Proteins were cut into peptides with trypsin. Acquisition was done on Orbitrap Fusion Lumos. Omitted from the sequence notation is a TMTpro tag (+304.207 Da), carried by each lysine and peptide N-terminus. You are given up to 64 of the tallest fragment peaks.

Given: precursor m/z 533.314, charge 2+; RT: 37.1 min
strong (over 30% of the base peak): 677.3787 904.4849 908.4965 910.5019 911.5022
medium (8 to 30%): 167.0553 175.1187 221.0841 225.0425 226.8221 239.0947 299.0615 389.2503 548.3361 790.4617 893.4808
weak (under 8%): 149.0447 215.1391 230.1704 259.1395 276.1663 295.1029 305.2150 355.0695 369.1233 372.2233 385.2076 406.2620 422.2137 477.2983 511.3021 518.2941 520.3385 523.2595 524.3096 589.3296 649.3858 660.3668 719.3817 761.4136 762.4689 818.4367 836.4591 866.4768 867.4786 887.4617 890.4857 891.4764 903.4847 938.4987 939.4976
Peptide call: TAAELTR (confidence 99%)
Molecular formula: C39[13C]7H81N11[15N]2O15
Calculated mass: 1064.6151 Da
Matched intensity: 24%
Backbone bonds with an ion: 6 of 6
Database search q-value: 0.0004
Residues whose order the peaks leave open: none
Identified fragments: y1 = 175.1187, y2 = 276.1663, y3 = 389.2503, y4 = 518.2941, y5 = 589.3296, y6 = 660.3668, b1 = 406.2620, b2 = 477.2983, b3 = 548.3361, b4 = 677.3787, b5 = 790.4617, y2-NH3 = 259.1395, y3-NH3 = 372.2233, a3 = 520.3385, a4 = 649.3858, a5 = 762.4689, precursor-H2O++ = 524.3096, int. AAEL = 385.2076, tag ion = 305.2150